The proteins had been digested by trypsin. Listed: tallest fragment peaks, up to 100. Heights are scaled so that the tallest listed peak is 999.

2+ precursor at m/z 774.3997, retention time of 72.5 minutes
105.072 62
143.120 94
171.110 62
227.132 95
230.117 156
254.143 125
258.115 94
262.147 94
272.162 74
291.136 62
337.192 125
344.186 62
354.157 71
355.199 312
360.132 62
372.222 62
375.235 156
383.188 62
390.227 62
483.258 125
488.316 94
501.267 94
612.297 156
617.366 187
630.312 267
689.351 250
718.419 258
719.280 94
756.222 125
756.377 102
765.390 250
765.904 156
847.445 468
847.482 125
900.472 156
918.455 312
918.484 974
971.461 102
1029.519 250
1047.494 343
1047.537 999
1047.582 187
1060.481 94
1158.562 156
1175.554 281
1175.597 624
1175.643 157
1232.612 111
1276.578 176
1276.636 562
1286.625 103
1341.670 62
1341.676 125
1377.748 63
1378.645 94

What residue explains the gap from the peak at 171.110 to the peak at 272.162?
Spacing 101.052 -> threonine (T), residue mass 101.048.

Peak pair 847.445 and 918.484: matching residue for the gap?
The observed gap, 71.039, agrees with the residue mass of alanine (A), 71.037.

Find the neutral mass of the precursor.
In daltons, 1546.785, from (m/z − 1.00728) × 2.

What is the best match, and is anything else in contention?
* GLTTQEAETELISR | 0.99

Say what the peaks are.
{"a2": 143.120, "b2": 171.110, "y2": 262.147, "b3": 272.162, "b4-H2O": 355.199, "y3": 375.235, "b5-H2O": 483.258, "y4": 488.316, "b5": 501.267, "b6-H2O": 612.297, "y5": 617.366, "b6": 630.312, "y12(2+)": 689.351, "y6": 718.419, "p-H2O(2+)": 765.390, "y7": 847.445, "y8-H2O": 900.472, "y8": 918.484, "y9-H2O": 1029.519, "y9": 1047.537, "b10": 1060.481, "y10-NH3": 1158.562, "y10": 1175.597, "y11": 1276.636, "b12": 1286.625}